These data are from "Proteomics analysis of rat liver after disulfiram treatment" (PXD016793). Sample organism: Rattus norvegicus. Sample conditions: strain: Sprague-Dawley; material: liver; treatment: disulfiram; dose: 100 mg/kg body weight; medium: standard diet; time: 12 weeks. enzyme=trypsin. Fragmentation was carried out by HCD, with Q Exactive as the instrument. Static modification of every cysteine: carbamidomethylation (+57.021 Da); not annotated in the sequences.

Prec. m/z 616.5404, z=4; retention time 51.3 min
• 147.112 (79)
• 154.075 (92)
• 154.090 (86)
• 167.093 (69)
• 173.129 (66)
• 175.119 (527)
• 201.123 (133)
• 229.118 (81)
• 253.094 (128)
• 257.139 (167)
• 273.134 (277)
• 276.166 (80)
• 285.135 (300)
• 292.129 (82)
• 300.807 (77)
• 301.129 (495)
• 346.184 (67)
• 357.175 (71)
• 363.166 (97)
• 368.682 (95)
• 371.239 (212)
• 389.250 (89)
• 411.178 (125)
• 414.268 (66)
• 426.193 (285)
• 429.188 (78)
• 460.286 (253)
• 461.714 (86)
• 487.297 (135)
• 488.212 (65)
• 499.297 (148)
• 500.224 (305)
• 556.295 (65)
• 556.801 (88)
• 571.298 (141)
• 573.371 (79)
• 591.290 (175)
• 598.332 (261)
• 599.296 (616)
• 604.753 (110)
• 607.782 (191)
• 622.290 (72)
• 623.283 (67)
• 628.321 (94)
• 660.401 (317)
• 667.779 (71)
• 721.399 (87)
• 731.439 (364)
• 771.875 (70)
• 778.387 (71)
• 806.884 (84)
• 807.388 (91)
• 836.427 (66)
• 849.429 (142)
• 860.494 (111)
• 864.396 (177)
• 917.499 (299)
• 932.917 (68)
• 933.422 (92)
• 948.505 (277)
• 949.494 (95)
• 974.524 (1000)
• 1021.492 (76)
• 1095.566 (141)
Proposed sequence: HYQAVHDAGNDSGHGGEASLALTR, confident
Elemental formula: C102H155N35O37
Calculated monoisotopic mass: 2462.1323 Da
Bonds covered: 18 of 23
Species: Rattus norvegicus
Neutral mass: 2462.132 Da
Explained peaks:
* 173.129 = int(SL-CO)
* 175.119 = y_1
* 201.123 = int(SL)
* 253.094 = int(HD)
* 273.134 = a_2
* 276.166 = y_2
* 292.129 = int(YQ)
* 301.129 = b_2
* 363.166 = int(YQA)
* 368.682 = b_6(2+)
* 371.239 = y_3-H2O
* 389.250 = y_3
* 411.178 = b_3-H2O
* 426.193 = b_7(2+)
* 429.188 = b_3
* 460.286 = y_4
* 461.714 = b_8(2+)
* 500.224 = b_4
* 556.295 = y_11(2+)
* 556.801 = y_11(2+) isotope
* 571.298 = a_5
* 573.371 = y_5
* 599.296 = b_5
* 604.753 = b_11(2+)
* 622.290 = y_19(3+)
* 628.321 = y_13(2+)
* 660.401 = y_6
* 667.779 = b_13-H2O(2+)
* 731.439 = y_7
* 806.884 = y_17(2+)
* 807.388 = y_17(2+) isotope
* 864.396 = y_18(2+)
* 917.499 = y_9
* 932.917 = y_19(2+)
* 933.422 = y_19(2+) isotope
* 974.524 = y_10